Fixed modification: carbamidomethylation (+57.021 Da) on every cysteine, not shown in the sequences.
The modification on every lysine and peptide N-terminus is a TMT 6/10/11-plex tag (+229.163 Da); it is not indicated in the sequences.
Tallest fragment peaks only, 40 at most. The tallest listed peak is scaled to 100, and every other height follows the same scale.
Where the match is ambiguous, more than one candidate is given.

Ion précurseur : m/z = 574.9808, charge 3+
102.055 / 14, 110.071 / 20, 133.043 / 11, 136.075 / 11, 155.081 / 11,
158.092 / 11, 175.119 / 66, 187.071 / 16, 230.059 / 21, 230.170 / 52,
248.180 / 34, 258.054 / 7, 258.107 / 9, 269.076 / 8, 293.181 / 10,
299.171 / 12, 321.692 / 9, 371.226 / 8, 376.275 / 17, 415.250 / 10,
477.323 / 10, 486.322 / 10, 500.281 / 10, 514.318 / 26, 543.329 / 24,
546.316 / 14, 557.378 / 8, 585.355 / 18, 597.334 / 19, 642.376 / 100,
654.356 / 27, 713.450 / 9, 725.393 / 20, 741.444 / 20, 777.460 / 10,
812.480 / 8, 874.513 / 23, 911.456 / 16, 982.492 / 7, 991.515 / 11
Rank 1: AGGVAGVAGEAGPPLDR
How sure: 99%
Chemical formula: C71[13C]4H124N21[15N]O24 | Intensity explained: 66% | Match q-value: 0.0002 | Protein match: DENN domain-containing protein 2B (Dennd2b, Q924W7) | Position in protein: 335-351 | Organism: Mus musculus | Precursor neutral mass: 1721.921 Da
Peak identities: 102.06 is immonium E, 155.08 is int(GP), 158.09 is y1-NH3, 175.12 is y1, 187.07 is int(GE), 230.17 is cleaved tag, 258.11 is int(AGE), 299.17 is y5^2, 415.25 is b3, 486.32 is a4, 500.28 is y4, 514.32 is b4, 585.36 is b5, 597.33 is y5, 642.38 is b6, 654.36 is y6, 713.45 is a7, 725.39 is y7, 741.44 is b7, 812.48 is b8, 911.46 is y9, 982.49 is y10

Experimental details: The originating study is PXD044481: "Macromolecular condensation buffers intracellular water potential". Sample organism: Mus musculus. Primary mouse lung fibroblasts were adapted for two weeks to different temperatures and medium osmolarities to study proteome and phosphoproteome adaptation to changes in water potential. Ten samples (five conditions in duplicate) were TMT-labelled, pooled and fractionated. Protein digestion was performed with trypsin. Spectra from Q Exactive, fragmentation method HCD.